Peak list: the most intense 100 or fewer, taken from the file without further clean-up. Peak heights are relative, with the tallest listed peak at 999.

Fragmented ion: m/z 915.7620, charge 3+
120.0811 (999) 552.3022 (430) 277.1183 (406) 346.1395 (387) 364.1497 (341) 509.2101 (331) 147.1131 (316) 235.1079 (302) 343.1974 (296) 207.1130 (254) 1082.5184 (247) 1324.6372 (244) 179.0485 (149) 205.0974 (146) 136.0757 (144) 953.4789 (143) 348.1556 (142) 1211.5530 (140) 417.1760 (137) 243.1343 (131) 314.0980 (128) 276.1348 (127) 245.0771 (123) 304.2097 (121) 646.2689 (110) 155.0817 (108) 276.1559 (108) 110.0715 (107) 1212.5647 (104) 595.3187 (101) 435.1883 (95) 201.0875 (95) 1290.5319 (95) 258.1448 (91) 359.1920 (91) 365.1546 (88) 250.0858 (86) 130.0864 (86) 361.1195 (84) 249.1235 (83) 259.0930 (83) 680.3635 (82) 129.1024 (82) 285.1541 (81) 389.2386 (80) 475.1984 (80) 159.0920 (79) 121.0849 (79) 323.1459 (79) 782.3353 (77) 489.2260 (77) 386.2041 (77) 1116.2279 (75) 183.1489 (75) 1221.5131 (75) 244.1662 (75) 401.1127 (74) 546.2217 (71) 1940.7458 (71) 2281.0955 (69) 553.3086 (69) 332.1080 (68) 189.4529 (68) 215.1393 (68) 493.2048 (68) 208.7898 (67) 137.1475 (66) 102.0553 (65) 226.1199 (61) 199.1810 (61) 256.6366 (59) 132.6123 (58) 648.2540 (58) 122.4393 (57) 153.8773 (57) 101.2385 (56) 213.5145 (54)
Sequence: ANHADPNSGLDESILEEC[Carbamidomethyl]LQYLEK
ID confidence: 99%
Runners-up: none in contention
Formula: C116H181N31O44S | Calculated monoisotopic mass: 2744.2599 Da | Error: +1.5 ppm | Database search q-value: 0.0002 | Species: Homo sapiens | Neutral mass: 2744.264 Da | Termini: one end was not made by the enzyme | Residues the ladder does not order: A1-H3, A4-D5, P6-L10, D11-E12, S13-I14, C18-L19
Peak identities:
102.0553	imm. E
110.0715	imm. H
129.1024	y1-H2O
130.0864	y1-NH3
136.0757	imm. Y
147.1131	y1
258.1448	y2-H2O
276.1559	y2
314.0980	internal DES-H2O
323.1459	b3
332.1080	internal DES
389.2386	y3
489.2260	b10 2+
509.2101	b5
552.3022	y4
553.3086	y4 13C
646.2689	b13-NH3 2+
680.3635	y5
953.4789	y7
1082.5184	y8
1211.5530	y9
1212.5647	y9 13C
1221.5131	b12
1290.5319	b13-H2O
1324.6372	y10

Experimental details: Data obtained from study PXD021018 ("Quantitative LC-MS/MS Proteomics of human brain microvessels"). Origin (species): Homo sapiens. Conditions of this sample: material: brain microvessels; extract: tryptic peptides (FASP). The digestion used trypsin. Acquisition details: instrument Q Exactive HF, fragmentation HCD.